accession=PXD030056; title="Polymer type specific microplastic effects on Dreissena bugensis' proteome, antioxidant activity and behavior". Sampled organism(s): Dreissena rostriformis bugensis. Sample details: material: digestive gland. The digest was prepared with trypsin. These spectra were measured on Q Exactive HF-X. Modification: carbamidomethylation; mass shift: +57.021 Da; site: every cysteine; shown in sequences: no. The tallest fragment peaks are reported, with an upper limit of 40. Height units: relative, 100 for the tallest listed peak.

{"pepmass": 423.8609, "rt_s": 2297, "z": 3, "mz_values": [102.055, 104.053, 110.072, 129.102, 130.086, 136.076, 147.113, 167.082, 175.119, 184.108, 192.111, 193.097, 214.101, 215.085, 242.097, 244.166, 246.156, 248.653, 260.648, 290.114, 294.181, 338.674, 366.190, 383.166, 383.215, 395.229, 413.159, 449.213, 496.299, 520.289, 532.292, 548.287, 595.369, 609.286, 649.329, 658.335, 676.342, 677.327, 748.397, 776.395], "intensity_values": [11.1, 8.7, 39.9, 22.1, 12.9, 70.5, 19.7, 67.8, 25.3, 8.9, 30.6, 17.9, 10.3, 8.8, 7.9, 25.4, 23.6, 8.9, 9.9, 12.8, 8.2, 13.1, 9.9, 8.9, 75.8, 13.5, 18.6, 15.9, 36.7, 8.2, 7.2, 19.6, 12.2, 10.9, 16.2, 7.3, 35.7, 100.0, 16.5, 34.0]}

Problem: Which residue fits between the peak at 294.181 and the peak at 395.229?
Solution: A difference of 101.048 is observed; it matches threonine (T), residue mass 101.048.

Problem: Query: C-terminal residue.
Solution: K, lysine.

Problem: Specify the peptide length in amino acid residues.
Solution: Number of residues: 11.

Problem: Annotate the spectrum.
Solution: {"y1+ +K": 147.11, "y2+ +F": 294.18, "y3+ +T": 395.23, "y4+ +H": 532.29, "y6+ +GS": 676.34, "y6++": 338.67, "y1-H2O+": 129.10, "y1-NH3+": 130.09, "y6-H2O+": 658.34, "b2-H2O+": 242.10, "b4-H2O+": 413.16, "int(GSHT)": 383.17, "imm. M": 104.05, "imm. H": 110.07, "imm. Y": 136.08}

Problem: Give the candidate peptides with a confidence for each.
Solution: QMNGYGSHTFK (0.99)

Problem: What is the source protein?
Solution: Catalase (DPMN_042143, A0A9D4HWP6, Dreissena polymorpha), residues 208 to 218; it is shared, with other genes numbering 2.

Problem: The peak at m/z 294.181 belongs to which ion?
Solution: The identity of the m/z 294.181 peak is y2+: the last 2 residues (FK), charge 1+.

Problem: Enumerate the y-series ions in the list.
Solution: y1, y2, y3, y4 and y6.

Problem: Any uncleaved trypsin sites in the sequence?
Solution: None were missed.